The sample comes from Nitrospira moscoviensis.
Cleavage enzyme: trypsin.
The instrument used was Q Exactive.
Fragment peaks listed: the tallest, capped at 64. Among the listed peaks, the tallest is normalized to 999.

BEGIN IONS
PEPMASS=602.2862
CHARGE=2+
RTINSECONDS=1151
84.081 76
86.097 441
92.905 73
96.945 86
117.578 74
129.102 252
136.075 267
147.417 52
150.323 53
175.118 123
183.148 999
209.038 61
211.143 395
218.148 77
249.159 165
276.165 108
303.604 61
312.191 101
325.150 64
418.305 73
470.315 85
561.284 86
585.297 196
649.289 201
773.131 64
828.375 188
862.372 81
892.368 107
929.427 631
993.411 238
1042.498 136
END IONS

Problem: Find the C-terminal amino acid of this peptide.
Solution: R, arginine.

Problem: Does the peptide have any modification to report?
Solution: Reportable modification: yes; oxidation on M8.

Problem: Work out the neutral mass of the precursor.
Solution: 1202.558 Da, i.e. (m/z − 1.00728) × 2.

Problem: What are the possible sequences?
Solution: {"PLTGGEPM[+15.9949]ETR": "very high, 99%"}

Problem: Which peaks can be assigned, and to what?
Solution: 183.148 (a2) | 929.427 (y9-CH4SO) | 86.097 (imm. L/I) | 211.143 (b2) | 993.411 (y9) | 649.289 (y5) | 585.297 (y5-CH4SO) | 828.375 (y8-CH4SO) | 175.118 (y1) | 276.165 (y2) | 892.368 (y8) | 312.191 (b3) | 325.150 (y5²⁺)